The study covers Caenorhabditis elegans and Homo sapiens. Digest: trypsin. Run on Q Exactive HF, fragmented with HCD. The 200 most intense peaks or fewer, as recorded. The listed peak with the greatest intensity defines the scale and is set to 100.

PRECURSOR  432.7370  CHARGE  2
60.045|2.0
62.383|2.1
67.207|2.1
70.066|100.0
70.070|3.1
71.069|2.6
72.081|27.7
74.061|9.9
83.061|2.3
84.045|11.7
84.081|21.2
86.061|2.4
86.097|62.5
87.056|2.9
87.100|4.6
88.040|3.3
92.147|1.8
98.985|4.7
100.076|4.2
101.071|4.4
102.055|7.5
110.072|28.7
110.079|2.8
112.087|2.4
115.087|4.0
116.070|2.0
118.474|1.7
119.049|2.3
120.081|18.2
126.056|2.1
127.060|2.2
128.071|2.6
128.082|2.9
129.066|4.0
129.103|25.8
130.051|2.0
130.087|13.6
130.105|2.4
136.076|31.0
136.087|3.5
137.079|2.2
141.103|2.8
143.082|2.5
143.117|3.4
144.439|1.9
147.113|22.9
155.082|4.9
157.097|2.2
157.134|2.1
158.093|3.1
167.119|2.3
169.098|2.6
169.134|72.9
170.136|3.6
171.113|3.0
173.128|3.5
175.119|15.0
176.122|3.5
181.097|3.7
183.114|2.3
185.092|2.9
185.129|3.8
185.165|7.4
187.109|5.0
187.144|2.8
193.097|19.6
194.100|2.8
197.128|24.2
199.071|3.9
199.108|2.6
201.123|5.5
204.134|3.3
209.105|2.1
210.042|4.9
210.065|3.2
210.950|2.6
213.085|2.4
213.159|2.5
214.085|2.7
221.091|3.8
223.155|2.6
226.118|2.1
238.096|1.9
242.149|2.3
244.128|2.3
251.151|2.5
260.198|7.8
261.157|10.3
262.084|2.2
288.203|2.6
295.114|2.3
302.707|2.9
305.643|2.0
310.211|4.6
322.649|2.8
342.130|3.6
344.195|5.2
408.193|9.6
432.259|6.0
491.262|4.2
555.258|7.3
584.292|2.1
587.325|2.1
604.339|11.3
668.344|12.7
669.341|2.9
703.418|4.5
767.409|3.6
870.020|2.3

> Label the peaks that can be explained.
147.113 [y(1)], 261.157 [y(2)], 408.193 [y(3)], 555.258 [y(4)], 668.344 [y(5)], 767.409 [y(6)], 197.128 [b(2)], 310.211 [b(3)], 129.103 [y(1)-18], 130.087 [y(1)-17], 244.128 [y(2)-17], 344.195 [y(3)-64], 491.262 [y(4)-64], 169.134 [a(2)], 185.165 [int VL-28], 213.159 [int VL], 262.084 [int M[Oxidation]N], 70.066 [P immonium], 72.081 [V immonium], 84.081 [K-17 immonium], 86.097 [L/I immonium], 87.056 [N immonium], 120.081 [F immonium], 71.069 [P immonium+i], 87.100 [L/I immonium+i], 130.105 [y(1)-18+i], 170.136 [a(2)+i]

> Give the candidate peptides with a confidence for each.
{"PVLFM[Oxidation]NK": "almost certain"}

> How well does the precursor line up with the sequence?
The m/z calculates to 432.7360, so the error is +2.2 ppm.

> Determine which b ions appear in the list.
b2 and b3.

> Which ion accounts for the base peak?
The peak at m/z 70.066 is assigned to P immonium, which represents the immonium ion of proline.

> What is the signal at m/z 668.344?
mz=668.344; ion=y(5); description=the last 5 residues (LFMNK), charge 1+